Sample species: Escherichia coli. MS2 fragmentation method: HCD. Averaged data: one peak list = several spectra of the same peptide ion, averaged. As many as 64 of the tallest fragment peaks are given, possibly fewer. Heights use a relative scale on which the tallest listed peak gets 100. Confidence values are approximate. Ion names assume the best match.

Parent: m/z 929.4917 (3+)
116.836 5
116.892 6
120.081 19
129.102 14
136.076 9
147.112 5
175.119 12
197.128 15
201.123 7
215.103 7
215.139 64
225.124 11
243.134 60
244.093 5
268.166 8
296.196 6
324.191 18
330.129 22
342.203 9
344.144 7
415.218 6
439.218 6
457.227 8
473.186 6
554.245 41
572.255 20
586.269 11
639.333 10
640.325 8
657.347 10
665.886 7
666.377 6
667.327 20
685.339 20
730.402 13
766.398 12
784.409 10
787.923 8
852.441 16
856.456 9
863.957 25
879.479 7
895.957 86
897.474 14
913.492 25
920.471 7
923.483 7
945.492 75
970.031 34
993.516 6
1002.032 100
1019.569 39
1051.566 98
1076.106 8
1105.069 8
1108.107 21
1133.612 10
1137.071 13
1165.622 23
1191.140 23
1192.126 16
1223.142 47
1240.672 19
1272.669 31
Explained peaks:
175.119  y1 +R
665.886  y11^2
730.402  y12^2 +E
787.923  y13^2 +D
852.441  y14^2 +E
895.957  y15^2 +S
945.492  y16^2 +V
1002.032  y17^2 +L
1051.566  y18^2 +V
1108.107  y19^2 +I
1165.622  y20^2 +D
1223.142  y21^2 +D
1272.669  y22^2 +V
243.134  b2 +EL
342.203  b3 +V
457.227  b4 +D
572.255  b5 +D
685.339  b6 +I
784.409  b7 +V
920.471  b16^2
863.957  y15-CH4SO^2
913.492  y16-CH4SO^2
970.031  y17-CH4SO^2
993.516  y17-NH3^2
1019.569  y18-CH4SO^2
1076.106  y19-CH4SO^2
1133.612  y20-CH4SO^2
1191.140  y21-CH4SO^2
1240.672  y22-CH4SO^2
225.124  b2-H2O
324.191  b3-H2O
439.218  b4-H2O
554.245  b5-H2O
667.327  b6-H2O
766.398  b7-H2O
879.479  b8-H2O
215.139  a2
657.347  a6
923.483  precursor-H2O^3
215.103  internal VD
330.129  internal VDD
344.144  internal DDI
666.377  y11^2 13C
Peptide call: ELVDDIVLVSEDEIRNSM(+15.99)IALIQR 99%
Modified residues: oxidation on M18; Formula: C119H204N32O42S; Monoisotopic mass: 2785.4532 Da; Explained intensity: 85%; Species: Escherichia coli; Residues the ladder does not order: E1-L2, I14-N16, S17-Q23